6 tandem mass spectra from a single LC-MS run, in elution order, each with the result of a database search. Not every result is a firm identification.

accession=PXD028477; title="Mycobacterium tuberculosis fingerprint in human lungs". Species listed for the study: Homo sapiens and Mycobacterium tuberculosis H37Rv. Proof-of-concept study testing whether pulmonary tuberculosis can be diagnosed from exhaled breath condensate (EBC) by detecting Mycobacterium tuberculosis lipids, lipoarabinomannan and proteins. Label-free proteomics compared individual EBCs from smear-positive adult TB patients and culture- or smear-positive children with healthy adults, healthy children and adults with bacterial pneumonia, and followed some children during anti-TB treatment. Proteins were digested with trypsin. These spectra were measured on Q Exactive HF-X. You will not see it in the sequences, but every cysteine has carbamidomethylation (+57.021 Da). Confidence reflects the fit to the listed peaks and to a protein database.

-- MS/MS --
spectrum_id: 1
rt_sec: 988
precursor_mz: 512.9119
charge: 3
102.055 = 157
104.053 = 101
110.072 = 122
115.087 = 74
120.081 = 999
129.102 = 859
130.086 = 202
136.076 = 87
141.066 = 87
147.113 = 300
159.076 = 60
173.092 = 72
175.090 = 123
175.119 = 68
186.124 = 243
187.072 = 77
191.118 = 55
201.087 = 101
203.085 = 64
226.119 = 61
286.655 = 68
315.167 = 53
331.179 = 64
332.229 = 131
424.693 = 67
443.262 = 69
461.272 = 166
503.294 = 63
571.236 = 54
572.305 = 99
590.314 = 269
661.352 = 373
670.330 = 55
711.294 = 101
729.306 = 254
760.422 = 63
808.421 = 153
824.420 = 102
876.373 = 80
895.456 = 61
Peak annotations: none
Likeliest peptide: unknown

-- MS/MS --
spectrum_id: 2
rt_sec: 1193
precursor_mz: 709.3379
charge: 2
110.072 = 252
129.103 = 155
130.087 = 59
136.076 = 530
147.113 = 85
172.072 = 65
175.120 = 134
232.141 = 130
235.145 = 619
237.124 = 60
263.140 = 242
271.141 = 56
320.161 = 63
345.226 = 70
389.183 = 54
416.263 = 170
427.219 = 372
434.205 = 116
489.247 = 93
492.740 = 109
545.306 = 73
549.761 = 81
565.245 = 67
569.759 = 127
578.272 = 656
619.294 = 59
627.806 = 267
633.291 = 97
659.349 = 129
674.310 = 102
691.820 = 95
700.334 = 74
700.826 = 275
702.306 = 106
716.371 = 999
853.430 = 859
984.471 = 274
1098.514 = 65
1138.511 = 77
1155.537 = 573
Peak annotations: 110.072 immonium H | 136.076 immonium Y | 172.072 internal GN | 175.120 y(1) | 232.141 y(2) | 235.145 a(2) | 263.140 b(2) | 271.141 internal VGN | 320.161 b(3) | 345.226 y(3) | 416.263 y(4) | 427.219 y(8)++ | 434.205 b(4) | 492.740 y(9)++ | 545.306 y(5) | 549.761 y(10)++ | 565.245 b(5) | 569.759 y(11)-NH3++ | 578.272 y(11)++ | 619.294 y(12)-NH3++ | 627.806 y(12)++ | 659.349 y(6) | 674.310 a(6) | 700.334 p-H2O++ | 700.826 p-NH3++ | 702.306 b(6) | 716.371 y(7) | 853.430 y(8) | 984.471 y(9) | 1098.514 y(10) | 1138.511 y(11)-NH3 | 1155.537 y(11)
Likeliest peptide: YVGNMHGNEALGR
Confidence in the match: near certain, 99%
Matched intensity: 92% | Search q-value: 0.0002

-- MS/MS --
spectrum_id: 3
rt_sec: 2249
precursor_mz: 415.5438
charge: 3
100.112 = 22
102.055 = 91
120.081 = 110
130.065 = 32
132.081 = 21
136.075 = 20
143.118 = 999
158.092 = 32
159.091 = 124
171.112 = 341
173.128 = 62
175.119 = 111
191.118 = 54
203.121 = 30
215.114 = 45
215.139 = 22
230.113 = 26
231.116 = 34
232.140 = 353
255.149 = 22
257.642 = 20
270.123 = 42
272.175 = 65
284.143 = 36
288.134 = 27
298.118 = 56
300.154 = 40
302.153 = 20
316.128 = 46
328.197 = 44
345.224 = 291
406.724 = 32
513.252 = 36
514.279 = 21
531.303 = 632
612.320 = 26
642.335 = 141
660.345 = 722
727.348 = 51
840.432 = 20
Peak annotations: 120.081 immonium F | 158.092 y(1)-NH3 | 159.091 immonium W | 175.119 y(1) | 191.118 a(2) | 513.252 y(4) | 612.320 y(5) | 727.348 y(6) | 840.432 y(7)
Likeliest peptide: AFWLDVSHNR
Confidence in the match: very likely, 90%
Matched intensity: 11% | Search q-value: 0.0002

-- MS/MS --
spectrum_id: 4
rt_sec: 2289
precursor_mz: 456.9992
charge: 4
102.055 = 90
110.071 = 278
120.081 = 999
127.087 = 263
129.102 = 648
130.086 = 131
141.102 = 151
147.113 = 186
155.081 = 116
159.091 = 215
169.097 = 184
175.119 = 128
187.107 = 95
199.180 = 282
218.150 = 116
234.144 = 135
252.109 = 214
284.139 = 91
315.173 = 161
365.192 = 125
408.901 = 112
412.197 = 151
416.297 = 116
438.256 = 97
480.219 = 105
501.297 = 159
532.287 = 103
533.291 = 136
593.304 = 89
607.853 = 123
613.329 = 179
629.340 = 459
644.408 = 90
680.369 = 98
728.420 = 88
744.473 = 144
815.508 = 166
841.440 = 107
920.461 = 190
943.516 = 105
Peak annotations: 110.071 immonium H | 120.081 immonium F | 129.102 y(1)-H2O | 130.086 y(1)-NH3 | 147.113 y(1) | 159.091 immonium W | 199.180 a(2) | 218.150 y(2) | 252.109 internal GGH | 284.139 internal PW | 315.173 y(5)++ | 365.192 internal LGGH | 412.197 internal PWQ | 532.287 y(4) | 629.340 y(5) | 920.461 y(8)
Likeliest peptide: ILGGHLDAKGSFPWQAK
Confidence in the match: very likely, 90%
Matched intensity: 59% | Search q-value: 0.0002

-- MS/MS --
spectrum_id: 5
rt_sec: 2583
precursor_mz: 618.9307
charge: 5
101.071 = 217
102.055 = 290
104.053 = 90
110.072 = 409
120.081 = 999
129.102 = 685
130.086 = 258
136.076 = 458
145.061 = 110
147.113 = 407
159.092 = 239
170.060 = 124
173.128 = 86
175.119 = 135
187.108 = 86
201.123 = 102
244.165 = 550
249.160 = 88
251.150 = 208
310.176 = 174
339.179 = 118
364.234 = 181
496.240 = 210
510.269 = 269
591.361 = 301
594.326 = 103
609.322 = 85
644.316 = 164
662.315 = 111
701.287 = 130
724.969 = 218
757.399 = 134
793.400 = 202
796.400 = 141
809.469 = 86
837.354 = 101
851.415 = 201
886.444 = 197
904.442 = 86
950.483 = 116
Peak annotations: 101.071 immonium Q | 102.055 immonium E | 110.072 immonium H | 120.081 immonium F | 129.102 y(1)-H2O | 130.086 y(1)-NH3 | 147.113 y(1) | 251.150 b(2) | 364.234 b(3) | 591.361 b(5) | 796.400 y(22)+++
Likeliest peptide: LHLLNIGGSQDIHVVHFHGQTLLENGNK
Confidence in the match: toss-up, 60%

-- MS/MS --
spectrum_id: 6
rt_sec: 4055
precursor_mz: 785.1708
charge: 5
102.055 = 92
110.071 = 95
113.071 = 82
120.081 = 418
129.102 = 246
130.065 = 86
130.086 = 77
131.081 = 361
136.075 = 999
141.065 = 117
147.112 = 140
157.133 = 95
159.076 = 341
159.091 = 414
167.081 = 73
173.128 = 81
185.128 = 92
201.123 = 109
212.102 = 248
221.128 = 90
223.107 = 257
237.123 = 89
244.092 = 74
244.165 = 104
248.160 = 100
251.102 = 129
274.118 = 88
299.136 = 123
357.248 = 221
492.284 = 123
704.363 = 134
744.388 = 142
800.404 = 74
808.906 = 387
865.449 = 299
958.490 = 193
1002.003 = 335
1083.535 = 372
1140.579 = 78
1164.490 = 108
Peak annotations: 102.055 immonium E | 110.071 immonium H | 120.081 immonium F | 129.102 y(1)-H2O | 130.086 y(1)-NH3 | 131.081 a(2) | 136.075 immonium Y | 141.065 b(2)-H2O | 147.112 y(1) | 159.076 b(2) | 159.091 immonium W | 173.128 internal SL-CO | 201.123 internal SL | 212.102 b(3)-H2O | 223.107 internal SY-CO | 244.092 internal NE | 248.160 y(2) | 251.102 internal SY | 274.118 internal SW | 299.136 b(4)-H2O | 492.284 y(4) | 704.363 y(6) | 744.388 y(12)++ | 808.906 y(13)++ | 865.449 y(14)++ | 958.490 y(15)++ | 1002.003 y(16)++ | 1083.535 y(17)++
Likeliest peptide: ASASYYEQYHSLNEIYSWIEFITERHPDMLTK
Confidence in the match: very likely, 90%
Matched intensity: 84% | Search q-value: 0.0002